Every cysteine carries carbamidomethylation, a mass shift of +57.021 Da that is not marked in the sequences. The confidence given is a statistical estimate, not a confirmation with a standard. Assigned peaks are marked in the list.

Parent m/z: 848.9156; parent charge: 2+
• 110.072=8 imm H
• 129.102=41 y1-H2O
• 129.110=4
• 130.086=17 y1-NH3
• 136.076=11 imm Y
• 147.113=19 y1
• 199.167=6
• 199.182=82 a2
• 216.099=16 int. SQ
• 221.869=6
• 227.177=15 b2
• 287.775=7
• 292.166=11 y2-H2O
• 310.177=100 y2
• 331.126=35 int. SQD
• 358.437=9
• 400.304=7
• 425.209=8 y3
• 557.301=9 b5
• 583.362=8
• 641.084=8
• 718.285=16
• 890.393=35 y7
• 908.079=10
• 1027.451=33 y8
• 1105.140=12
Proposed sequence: LISQDIHSNTYN(deam)YK, probability 0.98
Modifications: deamidation on N12; Elemental formula: C75H113N19O26; Calculated monoisotopic mass: 1695.8104 Da; Precursor error: +3.7 ppm; Matched intensity: 83%; Bonds covered: 7 of 13; Protein: 60S ribosomal export protein NMD3 (NMD3, Q96D46); Residues: 226-239; Species: Homo sapiens; Neutral mass: 1695.817 Da; Stretches of unproven order: S3-D5, S8-Y11

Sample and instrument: organism=Homo sapiens. Digest: trypsin. Fragmented by HCD.